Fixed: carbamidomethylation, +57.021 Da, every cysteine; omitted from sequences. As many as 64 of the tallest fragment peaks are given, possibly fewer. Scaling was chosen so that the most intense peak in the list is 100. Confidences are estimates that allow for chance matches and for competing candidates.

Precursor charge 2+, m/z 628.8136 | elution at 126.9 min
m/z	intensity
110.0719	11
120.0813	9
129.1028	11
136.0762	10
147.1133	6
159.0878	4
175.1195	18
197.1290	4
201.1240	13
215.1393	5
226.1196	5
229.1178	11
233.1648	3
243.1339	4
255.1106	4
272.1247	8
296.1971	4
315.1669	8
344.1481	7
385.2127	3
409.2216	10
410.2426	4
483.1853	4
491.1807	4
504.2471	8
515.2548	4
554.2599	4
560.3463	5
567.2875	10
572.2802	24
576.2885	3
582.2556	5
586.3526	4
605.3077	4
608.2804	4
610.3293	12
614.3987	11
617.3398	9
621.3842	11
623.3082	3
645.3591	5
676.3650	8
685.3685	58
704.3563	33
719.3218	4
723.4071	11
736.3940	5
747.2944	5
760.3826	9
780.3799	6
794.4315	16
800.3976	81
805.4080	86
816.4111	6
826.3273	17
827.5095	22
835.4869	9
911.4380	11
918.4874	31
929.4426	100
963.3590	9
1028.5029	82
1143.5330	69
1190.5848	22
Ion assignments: y7 = 929.4426; y8 = 1028.5029; y6 = 800.3976; y9 = 1143.5330; y5 = 685.3685; y4 = 572.2802; y1 = 175.1195; a2 = 201.1240; b2 = 229.1178; y7-H2O = 911.4380; y3 = 409.2216; imm(Y) = 136.0762; int. DVE = 344.1481
Candidate peptides:
1. LDVEDLYYAR [high, 99%]
Mods: none; Precursor error: +3.3 ppm; Cleavages seen: 8 of 9; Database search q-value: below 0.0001; Protein's organism: Toxoplasma gondii; Residues whose order the peaks leave open: Y8-A9

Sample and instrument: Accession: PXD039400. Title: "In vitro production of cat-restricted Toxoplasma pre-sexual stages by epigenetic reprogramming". The study covers Homo sapiens and Toxoplasma gondii RH. Sample details: strain: RH AP2XII-1 mAID / AP2XI-2 mAID; material: infected human foreskin fibroblast cells; genotype: AP2XII-1 and AP2XI-2 conditional double knockdown (auxin-inducible degron); treatment: indole-3-acetic acid (AP2 depletion); time: 48 h; medium: DMEM with 10% fetal bovine serum. The digestion used trypsin. Data were collected on Q Exactive HF.